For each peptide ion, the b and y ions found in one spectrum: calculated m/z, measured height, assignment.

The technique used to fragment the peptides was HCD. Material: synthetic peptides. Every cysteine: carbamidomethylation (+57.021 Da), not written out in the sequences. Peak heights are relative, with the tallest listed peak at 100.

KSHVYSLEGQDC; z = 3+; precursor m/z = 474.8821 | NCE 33
179.05 = 100 "y1" | 216.13 = 2 "b2" |
294.08 = 32 "y2" | 308.17 = 2 "b5^2+" |
351.68 = 4 "b6^2+" | 353.19 = 7 "b3" |
408.22 = 13 "b7^2+" | 452.26 = 15 "b4" |
472.75 = 12 "b8^2+" | 501.26 = 6 "b9^2+" |
565.29 = 2 "b10^2+" | 604.26 = 8 "y10^2+" |
615.32 = 9 "b5" | 622.80 = 2 "b11^2+" |
702.36 = 11 "b6" | 815.44 = 12 "b7" |
944.48 = 9 "b8" | 1001.51 = 5 "b9"

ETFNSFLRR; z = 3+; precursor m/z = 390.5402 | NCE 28
175.12 = 7 "y1" | 222.66 = 1 "y3^2+" |
296.19 = 6 "y4^2+" | 339.71 = 38 "y5^2+" |
396.73 = 99 "y6^2+" | 444.30 = 1 "y3" |
470.26 = 100 "y7^2+" | 520.79 = 16 "y8^2+"

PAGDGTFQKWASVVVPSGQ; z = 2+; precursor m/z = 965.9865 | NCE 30
147.08 = 11 "y1" | 169.10 = 3 "b2" |
204.10 = 11 "y2" | 226.12 = 2 "b3" |
291.13 = 10 "y3" | 341.15 = 6 "b4" |
388.18 = 100 "y4" | 398.17 = 1 "b5" |
487.25 = 15 "y5" | 499.21 = 4 "b6" |
646.28 = 5 "b7" | 673.33 = 3 "b13^2+" |
722.86 = 3 "b14^2+" | 772.42 = 1 "y8" |
774.34 = 6 "b8" | 902.44 = 7 "b9" |
1088.52 = 5 "b10" | 1159.55 = 5 "b11" |
1246.59 = 2 "b12" | 1345.65 = 3 "b13" |
1444.72 = 7 "b14" | 1543.79 = 13 "b15"

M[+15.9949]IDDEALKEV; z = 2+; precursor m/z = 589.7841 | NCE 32
118.09 = 9 "y1" | 247.13 = 5 "y2" |
261.13 = 11 "b2" | 375.22 = 68 "y3" |
488.31 = 13 "y4" | 491.18 = 4 "b4" |
531.24 = 3 "b9^2+" | 559.34 = 4 "y5" |
620.22 = 2 "b5" | 688.39 = 3 "y6" |
803.41 = 22 "y7" | 918.44 = 100 "y8" |
1031.53 = 17 "y9"